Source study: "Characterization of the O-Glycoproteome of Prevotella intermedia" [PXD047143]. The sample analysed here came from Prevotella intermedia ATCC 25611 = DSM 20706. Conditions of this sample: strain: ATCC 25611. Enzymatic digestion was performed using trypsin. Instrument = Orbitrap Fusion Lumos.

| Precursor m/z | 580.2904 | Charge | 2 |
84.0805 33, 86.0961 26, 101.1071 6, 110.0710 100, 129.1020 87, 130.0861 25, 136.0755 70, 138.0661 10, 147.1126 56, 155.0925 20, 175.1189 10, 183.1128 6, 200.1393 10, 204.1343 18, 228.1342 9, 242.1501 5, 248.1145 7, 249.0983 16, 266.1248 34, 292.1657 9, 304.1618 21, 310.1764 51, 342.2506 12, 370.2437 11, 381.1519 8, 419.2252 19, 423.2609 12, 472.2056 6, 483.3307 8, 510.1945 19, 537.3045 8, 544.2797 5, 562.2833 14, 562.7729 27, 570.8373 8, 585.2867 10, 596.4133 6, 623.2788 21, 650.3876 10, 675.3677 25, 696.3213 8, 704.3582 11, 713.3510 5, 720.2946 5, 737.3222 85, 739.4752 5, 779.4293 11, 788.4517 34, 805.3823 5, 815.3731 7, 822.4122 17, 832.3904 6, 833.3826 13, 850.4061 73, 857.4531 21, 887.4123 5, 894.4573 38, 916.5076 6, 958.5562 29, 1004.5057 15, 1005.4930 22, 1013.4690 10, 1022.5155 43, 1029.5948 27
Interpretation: HQDELNLYK
Reliability: 0.99
Also possible: none in contention
Mods: none
Elemental formula: C51H78N14O17
Cleavages seen: 8 of 8
Order taken from the database: none
Ions assigned: 84.0805 is imm(K-NH3), 86.0961 is imm(L/I), 101.1071 is imm(K), 110.0710 is imm(H), 129.1020 is y1-H2O, 130.0861 is y1-NH3, 136.0755 is imm(Y), 147.1126 is y1, 200.1393 is internal LN-CO, 228.1342 is internal LN, 248.1145 is b2-H2O, 249.0983 is b2-NH3, 266.1248 is b2, 292.1657 is y2-H2O, 310.1764 is y2, 381.1519 is b3, 423.2609 is y3, 472.2056 is internal DELN, 510.1945 is b4, 537.3045 is y4, 623.2788 is b5, 650.3876 is y5, 720.2946 is b6-NH3, 737.3222 is b6, 779.4293 is y6, 822.4122 is a7, 832.3904 is b7-H2O, 833.3826 is b7-NH3, 850.4061 is b7, 894.4573 is y7, 1004.5057 is y8-H2O, 1005.4930 is y8-NH3, 1013.4690 is b8, 1022.5155 is y8